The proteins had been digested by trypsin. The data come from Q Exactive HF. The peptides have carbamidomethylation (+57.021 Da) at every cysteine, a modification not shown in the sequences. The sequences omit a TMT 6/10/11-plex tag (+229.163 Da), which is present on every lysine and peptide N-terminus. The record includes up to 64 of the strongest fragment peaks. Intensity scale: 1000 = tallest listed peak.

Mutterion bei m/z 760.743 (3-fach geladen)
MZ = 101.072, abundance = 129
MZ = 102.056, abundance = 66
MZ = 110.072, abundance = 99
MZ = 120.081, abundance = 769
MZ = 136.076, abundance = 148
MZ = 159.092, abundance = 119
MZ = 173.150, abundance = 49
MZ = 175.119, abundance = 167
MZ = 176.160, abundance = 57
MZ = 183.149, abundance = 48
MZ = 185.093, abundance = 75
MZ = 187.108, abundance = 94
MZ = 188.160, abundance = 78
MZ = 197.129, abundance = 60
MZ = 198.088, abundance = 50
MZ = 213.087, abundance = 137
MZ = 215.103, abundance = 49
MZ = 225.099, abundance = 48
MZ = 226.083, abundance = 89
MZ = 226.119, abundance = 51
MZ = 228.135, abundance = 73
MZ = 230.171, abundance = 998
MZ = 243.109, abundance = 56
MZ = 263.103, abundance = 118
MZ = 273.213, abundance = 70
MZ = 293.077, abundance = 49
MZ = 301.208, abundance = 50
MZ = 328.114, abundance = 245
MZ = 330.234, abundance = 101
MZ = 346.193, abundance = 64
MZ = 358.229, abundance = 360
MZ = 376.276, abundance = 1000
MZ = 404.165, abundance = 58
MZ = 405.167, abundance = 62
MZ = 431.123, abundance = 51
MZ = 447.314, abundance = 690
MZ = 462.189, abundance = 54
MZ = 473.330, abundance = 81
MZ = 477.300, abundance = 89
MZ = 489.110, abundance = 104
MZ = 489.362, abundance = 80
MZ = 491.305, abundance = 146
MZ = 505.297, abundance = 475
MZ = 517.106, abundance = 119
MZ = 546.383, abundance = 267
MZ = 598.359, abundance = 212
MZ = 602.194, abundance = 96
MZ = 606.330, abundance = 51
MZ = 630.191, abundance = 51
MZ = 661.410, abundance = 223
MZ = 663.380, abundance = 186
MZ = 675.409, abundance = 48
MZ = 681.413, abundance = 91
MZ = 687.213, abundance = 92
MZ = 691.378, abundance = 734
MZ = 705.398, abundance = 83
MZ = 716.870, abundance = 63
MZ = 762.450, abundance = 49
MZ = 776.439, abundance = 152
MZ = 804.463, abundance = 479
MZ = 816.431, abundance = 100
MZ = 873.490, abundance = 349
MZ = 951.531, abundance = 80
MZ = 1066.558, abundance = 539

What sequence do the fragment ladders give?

Precursor m/z 760.743, charge 3+, neutral mass 2279.207 Da.

y series read C-terminus first; origin at water plus a proton (19.018):
y1 376.276: +357.258 = K(+229.16)
y2 447.314: +71.038 = A
y3 546.383: +99.069 = V
y4 661.410: +115.027 = D
y5 776.439: +115.029 = D
y6 873.490: +97.051 = P
Delta (MH+ - last y): 1406.72 = an unread stretch

b ladder, starting at 1.007 for a proton, read from the N-terminus:
b1 358.229: +357.222 = Q with the terminal +229.16
b2 505.297: +147.068 = F
b3 691.378: +186.081 = W
b4 804.463: +113.085 = L/I
b5 951.531: +147.068 = F
b6 1066.558: +115.027 = D

Across the two ladders, b 1066.558 to the complement of y 873.490: 341.17 = an unread stretch

The steps fix QFWLFD[341.17]PDDVAK, where a mass stands for residues that they leave open. L stands for leucine or isoleucine, which have the same mass.

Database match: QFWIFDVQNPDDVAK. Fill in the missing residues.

The gap of 341.17 is VQN, calculated 341.170.
The whole peptide comes to 2279.199 Da, against 2279.207 measured.

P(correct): 99%
Matched peaks:
mz,ion
101.07,immonium Q
120.08,immonium F
159.09,immonium W
185.09,internal PD-CO
187.11,internal DV-CO
213.09,internal PD
215.10,internal DV
228.14,internal VQ
230.17,tag ion
243.11,internal QN
263.10,internal FD
328.11,internal PDD
330.23,a1
358.23,b1
376.28,y1
447.31,y2
477.30,a2
505.30,b2
546.38,y3
661.41,y4
663.38,a3
691.38,b3
776.44,y5
804.46,b4
873.49,y6
951.53,b5
1066.56,b6